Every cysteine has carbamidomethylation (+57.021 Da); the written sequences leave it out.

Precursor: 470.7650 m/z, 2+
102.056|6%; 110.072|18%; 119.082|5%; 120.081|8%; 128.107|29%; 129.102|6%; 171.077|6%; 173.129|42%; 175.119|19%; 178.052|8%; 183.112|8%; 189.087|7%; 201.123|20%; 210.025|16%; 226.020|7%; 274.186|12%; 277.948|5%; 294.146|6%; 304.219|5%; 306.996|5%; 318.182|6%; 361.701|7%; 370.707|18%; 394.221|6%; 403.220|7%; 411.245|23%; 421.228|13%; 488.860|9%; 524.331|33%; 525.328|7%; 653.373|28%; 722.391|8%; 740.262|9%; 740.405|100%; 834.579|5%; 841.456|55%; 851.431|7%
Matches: {"VTSEIHVR": 0.99}
PTMs: none; Calculated monoisotopic mass: 939.5138 Da; Error: +1.8 ppm; Bonds covered: 7 of 7; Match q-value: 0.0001; Residues whose order the peaks leave open: none
Peak labels: y_6 at 740.405, y_7 at 841.456, a_2 at 173.129, y_4 at 524.331, y_5 at 653.373, y_3 at 411.245, b_2 at 201.123, y_1 at 175.119, y_6++ at 370.707, Imm-H at 110.072, y_7++ at 421.228, y_2 at 274.186, y_6-H2O at 722.391, b_2-H2O at 183.112, TS internal at 189.087, y_6-H2O++ at 361.701, Imm-E at 102.056, TS-H2O internal at 171.077, y_3-NH3 at 394.221, y_5-H2O++ at 318.182

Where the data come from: Proteins were cut into peptides with trypsin. Run on Q Exactive, fragmented with HCD.